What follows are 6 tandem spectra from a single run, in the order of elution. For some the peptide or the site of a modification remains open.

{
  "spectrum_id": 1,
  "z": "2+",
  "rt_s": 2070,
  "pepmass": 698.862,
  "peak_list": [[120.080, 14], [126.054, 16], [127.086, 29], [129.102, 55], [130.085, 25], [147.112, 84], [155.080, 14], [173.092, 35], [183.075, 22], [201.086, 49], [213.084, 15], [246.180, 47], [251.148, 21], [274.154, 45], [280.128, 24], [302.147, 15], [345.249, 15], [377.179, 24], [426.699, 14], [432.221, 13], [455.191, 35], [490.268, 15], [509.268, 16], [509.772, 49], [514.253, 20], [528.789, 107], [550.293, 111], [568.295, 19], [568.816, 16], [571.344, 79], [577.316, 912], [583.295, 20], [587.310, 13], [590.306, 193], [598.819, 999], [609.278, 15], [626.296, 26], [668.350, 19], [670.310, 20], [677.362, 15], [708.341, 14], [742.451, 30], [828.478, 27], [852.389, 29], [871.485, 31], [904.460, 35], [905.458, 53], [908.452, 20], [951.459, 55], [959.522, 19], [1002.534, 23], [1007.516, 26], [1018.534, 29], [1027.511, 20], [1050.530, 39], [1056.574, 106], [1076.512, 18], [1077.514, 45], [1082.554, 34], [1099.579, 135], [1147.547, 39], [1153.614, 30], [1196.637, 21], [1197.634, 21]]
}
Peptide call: EAPPMEK[+43.0058]PEVVK - 0.90
Labelled peaks:
ion	m/z
y1	147.112
y2	246.180
y3	345.249
y5	571.344
y7	871.485
y8	1002.534
y9	1099.579
y9^2+	550.293
y10	1196.637
y10^2+	598.819
b2	201.086
y1-H2O	129.102
y1-NH3	130.085
y9-NH3	1082.554
y10-NH3^2+	590.306
b2-H2O	183.075
b3-H2O	280.128
b4-H2O	377.179
a2	173.092
PPME internal	455.191
PPMEK[+43.0058] internal	626.296
y10 M+1	1197.634

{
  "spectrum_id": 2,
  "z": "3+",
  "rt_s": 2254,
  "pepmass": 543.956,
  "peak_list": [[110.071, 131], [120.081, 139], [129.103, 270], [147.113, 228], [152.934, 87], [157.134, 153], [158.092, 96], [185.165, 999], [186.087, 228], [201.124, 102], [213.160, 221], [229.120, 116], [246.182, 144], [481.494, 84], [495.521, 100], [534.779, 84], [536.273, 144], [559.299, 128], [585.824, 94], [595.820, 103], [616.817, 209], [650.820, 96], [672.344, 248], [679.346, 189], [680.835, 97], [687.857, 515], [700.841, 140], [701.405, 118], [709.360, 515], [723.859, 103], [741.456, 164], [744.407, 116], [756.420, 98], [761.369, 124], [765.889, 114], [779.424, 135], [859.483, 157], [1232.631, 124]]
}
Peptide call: VIGQDSSEIHFK[+43.0058]VK - 0.85
Labelled peaks:
ion	m/z
y1	147.113
y2	246.182
y5	701.405
y9^2+	559.299
y10	1232.631
y10^2+	616.817
y11^2+	680.835
y12^2+	709.360
y13^2+	765.889
b2	213.160
y1-H2O	129.103
y11-NH3^2+	672.344
y12-NH3^2+	700.841
a2	185.165
GQ-CO internal	158.092
GQ internal	186.087
imm. H	110.071
imm. F	120.081

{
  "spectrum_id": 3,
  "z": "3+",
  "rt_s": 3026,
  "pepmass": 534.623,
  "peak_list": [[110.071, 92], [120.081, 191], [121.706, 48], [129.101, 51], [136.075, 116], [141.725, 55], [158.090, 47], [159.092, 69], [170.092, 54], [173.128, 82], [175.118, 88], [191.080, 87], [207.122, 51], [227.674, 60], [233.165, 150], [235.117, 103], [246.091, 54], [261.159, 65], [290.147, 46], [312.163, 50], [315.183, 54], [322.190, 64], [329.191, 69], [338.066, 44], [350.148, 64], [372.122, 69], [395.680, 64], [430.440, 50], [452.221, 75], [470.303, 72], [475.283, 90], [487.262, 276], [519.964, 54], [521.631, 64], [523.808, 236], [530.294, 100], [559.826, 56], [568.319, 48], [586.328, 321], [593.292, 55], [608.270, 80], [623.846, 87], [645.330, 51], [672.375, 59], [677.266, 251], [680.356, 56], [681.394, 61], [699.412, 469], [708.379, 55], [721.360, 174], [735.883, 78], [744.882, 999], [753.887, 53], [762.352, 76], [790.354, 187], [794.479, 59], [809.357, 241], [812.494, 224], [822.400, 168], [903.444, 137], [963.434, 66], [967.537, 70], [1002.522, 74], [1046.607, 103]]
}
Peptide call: LQ[-17.0265]MEAPHIIVGTPGR - 0.70
Labelled peaks:
ion	m/z
y1	175.118
y3	329.191
y5	487.262
y6	586.328
y7	699.412
y8	812.494
y9^2+	475.283
y10	1046.607
y10^2+	523.808
y12^2+	623.846
y14^2+	744.882
b7	790.354
b7^2+	395.680
b8	903.444
b8^2+	452.221
y1-NH3	158.090
y3-NH3	312.163
y6-H2O	568.319
y8-H2O	794.479
y13-H2O^2+	680.356
y14-H2O^2+	735.883
a7	762.352
PH-CO internal	207.122
PH internal	235.117
Q[-17.0265]ME internal	372.122
imm. H	110.071

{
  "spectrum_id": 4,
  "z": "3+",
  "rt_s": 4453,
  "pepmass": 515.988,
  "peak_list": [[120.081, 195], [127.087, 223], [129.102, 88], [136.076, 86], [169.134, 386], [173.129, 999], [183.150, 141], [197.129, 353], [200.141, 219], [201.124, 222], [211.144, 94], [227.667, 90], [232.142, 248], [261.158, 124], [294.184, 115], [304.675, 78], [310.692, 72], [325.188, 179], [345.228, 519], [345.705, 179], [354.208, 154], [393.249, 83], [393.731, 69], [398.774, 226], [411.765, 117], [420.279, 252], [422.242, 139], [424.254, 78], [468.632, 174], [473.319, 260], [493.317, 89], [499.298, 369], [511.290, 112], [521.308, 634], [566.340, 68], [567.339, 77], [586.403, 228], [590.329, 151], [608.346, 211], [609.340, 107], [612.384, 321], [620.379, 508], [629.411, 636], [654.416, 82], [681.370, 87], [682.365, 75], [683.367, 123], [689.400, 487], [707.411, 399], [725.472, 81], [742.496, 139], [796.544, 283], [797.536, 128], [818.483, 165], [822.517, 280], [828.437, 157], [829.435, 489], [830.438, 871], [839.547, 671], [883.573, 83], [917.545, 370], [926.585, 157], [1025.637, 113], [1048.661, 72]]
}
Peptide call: VPPVQVSPLIK[+43.0058]LGR - 0.65 or PVPVQVSPLIK[+43.0058]LGR - 0.20
Labelled peaks for the first candidate:
ion	m/z
y2	232.142
y3	345.228
y5	629.411
y6	742.496
y7	839.547
y7^2+	420.279
y8	926.585
y9	1025.637
b2	197.129
b3	294.184
b4	393.249
b5	521.308
b6	620.379
b7	707.411
b9	917.545
y4-NH3	499.298
y5-NH3	612.384
y6-NH3	725.472
y7-NH3	822.517
y7-NH3^2+	411.765
b7-H2O	689.400
a2	169.134
a5	493.317
PL-CO internal	183.150
PL internal	211.144
PVQ internal	325.188
PPVQ internal	422.242
PVQV internal	424.254
PVQVS internal	511.290
PPVQVS internal	608.346

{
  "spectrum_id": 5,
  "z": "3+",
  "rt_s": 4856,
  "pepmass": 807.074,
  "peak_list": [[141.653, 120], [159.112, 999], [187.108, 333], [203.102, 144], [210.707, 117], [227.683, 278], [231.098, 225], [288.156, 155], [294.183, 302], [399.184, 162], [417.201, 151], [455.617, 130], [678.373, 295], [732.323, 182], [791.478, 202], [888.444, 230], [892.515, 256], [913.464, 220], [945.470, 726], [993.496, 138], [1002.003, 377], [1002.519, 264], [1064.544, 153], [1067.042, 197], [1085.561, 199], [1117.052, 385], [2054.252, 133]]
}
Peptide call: SVTELNGDIITNTM[+15.9949]TLGDIVFK, carrying a sodium ion in place of a proton (+21.982 Da) at an undetermined site - 0.40
Labelled peaks:
ion	m/z
y2	294.183
y6	678.373
y7	791.478
y8	892.515
y16^2+	888.444
y17^2+	945.470
y18^2+	1002.003
y20^2+	1117.052
b2	187.108
b3	288.156
b4	417.201
b10	1064.544
y18-NH3^2+	993.496
b4-H2O	399.184
a2	159.112
TE-CO internal	203.102
TE internal	231.098

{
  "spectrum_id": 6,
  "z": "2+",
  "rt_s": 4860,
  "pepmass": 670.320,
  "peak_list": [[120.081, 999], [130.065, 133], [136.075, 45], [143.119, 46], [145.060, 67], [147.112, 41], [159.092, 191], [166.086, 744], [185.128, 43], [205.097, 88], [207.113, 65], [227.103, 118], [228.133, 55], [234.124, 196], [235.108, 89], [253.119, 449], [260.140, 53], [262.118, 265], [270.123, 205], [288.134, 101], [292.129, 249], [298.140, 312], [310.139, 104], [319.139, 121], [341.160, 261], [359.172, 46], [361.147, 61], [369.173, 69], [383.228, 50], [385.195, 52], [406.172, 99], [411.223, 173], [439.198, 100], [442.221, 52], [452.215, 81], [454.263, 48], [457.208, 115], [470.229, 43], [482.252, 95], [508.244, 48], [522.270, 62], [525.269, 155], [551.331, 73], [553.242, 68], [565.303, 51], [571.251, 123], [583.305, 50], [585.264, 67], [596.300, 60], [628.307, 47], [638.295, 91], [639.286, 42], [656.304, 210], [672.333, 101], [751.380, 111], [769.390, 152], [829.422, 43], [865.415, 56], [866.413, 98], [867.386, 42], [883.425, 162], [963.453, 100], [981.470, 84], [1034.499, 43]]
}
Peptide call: WTAPEAINFGSF - 0.99
Labelled peaks:
ion	m/z
y1	166.086
y2	253.119
y3	310.139
y4	457.208
y5	571.251
y9	981.470
b2	288.134
b3	359.172
b5	585.264
b6	656.304
b7	769.390
b8	883.425
y2-H2O	235.108
y3-H2O	292.129
y4-H2O	439.198
y5-H2O	553.242
y8-NH3	867.386
y9-H2O	963.453
y10-H2O	1034.499
b2-H2O	270.123
b3-H2O	341.160
b6-H2O	638.295
b7-H2O	751.380
b8-H2O	865.415
b8-NH3	866.413
a2	260.140
a6	628.307
GS internal	145.060
AI internal	185.128
FG internal	205.097
PE internal	227.103
IN internal	228.133
NF-CO internal	234.124
NF internal	262.118
APE internal	298.140
NFG internal	319.139
NFGS internal	406.172
PEAI internal	411.223
PEAIN internal	525.269
PEAINF internal	672.333
imm. F	120.081
imm. W	159.092

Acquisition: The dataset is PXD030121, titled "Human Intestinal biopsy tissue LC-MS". The biological source of the sample is Homo sapiens. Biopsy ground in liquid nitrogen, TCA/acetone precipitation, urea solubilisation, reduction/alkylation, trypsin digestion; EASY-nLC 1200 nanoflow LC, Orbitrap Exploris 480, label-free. Sample details: material: colon biopsy tissue; clinical group: severe ulcerative colitis; treatment: none (no infliximab history). The digesting enzyme was trypsin. Peptides were fragmented with HCD and the spectra were recorded on Orbitrap Exploris 480.